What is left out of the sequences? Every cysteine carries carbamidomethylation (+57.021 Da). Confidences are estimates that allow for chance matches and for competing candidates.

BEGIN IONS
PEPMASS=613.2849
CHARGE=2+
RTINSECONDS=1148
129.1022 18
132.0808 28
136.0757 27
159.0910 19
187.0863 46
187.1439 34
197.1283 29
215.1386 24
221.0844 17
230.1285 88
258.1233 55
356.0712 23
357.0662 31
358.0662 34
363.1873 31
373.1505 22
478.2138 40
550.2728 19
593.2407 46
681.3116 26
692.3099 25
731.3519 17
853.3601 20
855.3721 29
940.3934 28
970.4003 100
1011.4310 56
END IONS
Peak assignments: y4 = 550.2728, y5 +M = 681.3116, y7 +GD = 853.3601, y8 +S = 940.3934, y9 +A = 1011.4310, b2 +LT = 215.1386, b2-18 = 197.1283, a2 = 187.1439
Peptide matches:
  LTASGDMFNNR (prob. 0.50)
  ITASGDMFNNR (prob. 0.50)
Likely co-fragmented peptide: AWDYVDDTDK [z=2] - b2 = 258.1233, y3 = 363.1873, b3 = 373.1505, y4 = 478.2138, y5 = 593.2407, y6 = 692.3099, y7 = 855.3721, y8 = 970.4003

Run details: Recorded for this sample: material: biological traces on historical clothing; extract: SDS-PAGE single band, trypsin digest. Enzyme: trypsin. Acquired on Orbitrap Astral.